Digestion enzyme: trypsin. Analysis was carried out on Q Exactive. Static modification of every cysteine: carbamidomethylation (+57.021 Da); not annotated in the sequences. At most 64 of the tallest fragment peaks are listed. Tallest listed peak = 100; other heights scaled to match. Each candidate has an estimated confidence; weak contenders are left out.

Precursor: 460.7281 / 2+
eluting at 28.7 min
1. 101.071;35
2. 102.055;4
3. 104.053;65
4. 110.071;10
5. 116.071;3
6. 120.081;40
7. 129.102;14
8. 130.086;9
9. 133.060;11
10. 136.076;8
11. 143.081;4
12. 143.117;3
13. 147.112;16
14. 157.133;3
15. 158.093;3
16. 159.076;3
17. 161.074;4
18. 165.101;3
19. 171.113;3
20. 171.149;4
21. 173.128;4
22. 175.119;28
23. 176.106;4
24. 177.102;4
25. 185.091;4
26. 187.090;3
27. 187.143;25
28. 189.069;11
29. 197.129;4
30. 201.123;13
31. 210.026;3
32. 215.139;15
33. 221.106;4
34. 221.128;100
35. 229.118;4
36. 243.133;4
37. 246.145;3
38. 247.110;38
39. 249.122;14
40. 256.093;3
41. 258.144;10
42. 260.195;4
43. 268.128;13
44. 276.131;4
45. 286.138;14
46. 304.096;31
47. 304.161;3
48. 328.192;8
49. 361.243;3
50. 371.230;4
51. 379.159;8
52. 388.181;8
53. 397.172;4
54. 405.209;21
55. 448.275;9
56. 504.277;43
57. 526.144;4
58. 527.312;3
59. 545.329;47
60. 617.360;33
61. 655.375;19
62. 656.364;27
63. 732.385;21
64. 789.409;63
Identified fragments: 102.055 = immonium E; 104.053 = immonium M; 158.093 = y1-NH3; 161.074 = a2; 175.119 = y1; 189.069 = b2; 286.138 = int(GDI); 304.096 = b3; 304.161 = y2; 388.181 = y3-NH3; 405.209 = y3; 504.277 = y4; 617.360 = y5; 732.385 = y6; 789.409 = y7
Assignment: MGDIVTER (99%)
PTMs: none
Chemical formula: C37H65N11O14S
Theoretical neutral mass: 919.4433 Da
Precursor mass error: -1.8 ppm
Backbone bonds with an ion: 7 of 7
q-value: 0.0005
Order not shown by the fragments: none